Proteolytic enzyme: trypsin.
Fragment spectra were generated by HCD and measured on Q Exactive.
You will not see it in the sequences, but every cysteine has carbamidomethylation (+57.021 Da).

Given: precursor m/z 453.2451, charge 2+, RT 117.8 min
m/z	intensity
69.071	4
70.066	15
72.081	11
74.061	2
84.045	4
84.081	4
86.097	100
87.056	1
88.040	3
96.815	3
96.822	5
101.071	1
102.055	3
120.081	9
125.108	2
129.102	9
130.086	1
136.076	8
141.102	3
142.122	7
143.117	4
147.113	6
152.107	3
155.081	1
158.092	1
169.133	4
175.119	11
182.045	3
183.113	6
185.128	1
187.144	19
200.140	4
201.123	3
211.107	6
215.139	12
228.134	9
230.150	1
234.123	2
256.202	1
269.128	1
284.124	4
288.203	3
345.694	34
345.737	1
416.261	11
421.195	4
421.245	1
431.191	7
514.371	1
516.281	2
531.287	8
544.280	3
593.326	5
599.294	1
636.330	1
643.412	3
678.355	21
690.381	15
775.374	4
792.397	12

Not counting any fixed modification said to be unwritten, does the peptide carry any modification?
Modifications to report: none.

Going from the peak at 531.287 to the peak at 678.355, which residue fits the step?
The observed gap, 147.068, agrees with the residue mass of phenylalanine (F), 147.068.

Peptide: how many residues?
It has 7 residues.

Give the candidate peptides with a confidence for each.
INFDQLR [0.99]

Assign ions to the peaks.
86.097 = immonium L/I | 678.355 = y5 | 792.397 = y6 | 175.119 = y1 | 416.261 = y3 | 228.134 = b2 | 120.081 = immonium F | 531.287 = y4 | 211.107 = b2-NH3 | 775.374 = y6-NH3 | 84.045 = immonium Q-NH3 | 200.140 = a2 | 288.203 = y2 | 88.040 = immonium D | 101.071 = immonium Q | 87.056 = immonium N | 158.092 = y1-NH3

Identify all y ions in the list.
y1, y2, y3, y4, y5 and y6.

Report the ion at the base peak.
The peak at m/z 86.097 belongs to immonium L/I, i.e. the immonium ion of leucine or isoleucine.